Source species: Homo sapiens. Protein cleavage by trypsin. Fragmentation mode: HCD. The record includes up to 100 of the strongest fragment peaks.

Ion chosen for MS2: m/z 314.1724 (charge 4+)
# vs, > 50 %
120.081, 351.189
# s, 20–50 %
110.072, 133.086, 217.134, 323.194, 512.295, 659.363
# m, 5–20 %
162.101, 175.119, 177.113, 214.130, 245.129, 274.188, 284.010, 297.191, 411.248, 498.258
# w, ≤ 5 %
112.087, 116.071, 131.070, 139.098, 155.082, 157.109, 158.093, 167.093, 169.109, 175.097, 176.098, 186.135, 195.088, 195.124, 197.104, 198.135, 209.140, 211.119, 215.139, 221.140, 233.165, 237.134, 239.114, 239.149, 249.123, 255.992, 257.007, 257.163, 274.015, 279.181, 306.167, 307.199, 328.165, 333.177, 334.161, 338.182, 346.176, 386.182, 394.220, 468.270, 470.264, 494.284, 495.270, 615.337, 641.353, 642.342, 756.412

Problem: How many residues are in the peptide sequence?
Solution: 10 residues.

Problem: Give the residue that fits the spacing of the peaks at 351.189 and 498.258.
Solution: Between the peaks lies a gap of 147.069, matching phenylalanine (F), for which the residue mass is 147.068.

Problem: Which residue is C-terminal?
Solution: Arginine (R)

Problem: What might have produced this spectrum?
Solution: RGHFPFTHVR
Match confidence: very high, 99%

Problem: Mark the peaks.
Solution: H immonium 110.072, R-NH3 immonium 112.087, F immonium 120.081, y1-H2O 157.109, y1-NH3 158.093, b3-H2O++ 167.093, y1 175.119, b3++ 176.098, a2 186.135, GH internal 195.088, b2-NH3 197.104, HV-CO internal 209.140, TH-CO internal 211.119, b2 214.130, FP-CO internal 217.134, HV internal 237.134, TH internal 239.114, FP internal 245.129, FT internal 249.123, y2-NH3 257.163, y2 274.188, a3 323.194, PFT-H2O internal 328.165, b3-H2O 333.177, b3-NH3 334.161, THV internal 338.182, PFT internal 346.176, b3 351.189, FTH internal 386.182, y3-NH3 394.220, y3 411.248, a4 470.264, y4-H2O 494.284, y4-NH3 495.270, b4 498.258, y4 512.295, y5-H2O 641.353, y5-NH3 642.342, y5 659.363, y6 756.412

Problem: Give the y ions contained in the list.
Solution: y1, y2, y3, y4, y5 and y6.

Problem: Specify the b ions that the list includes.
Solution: b2, b3 and b4.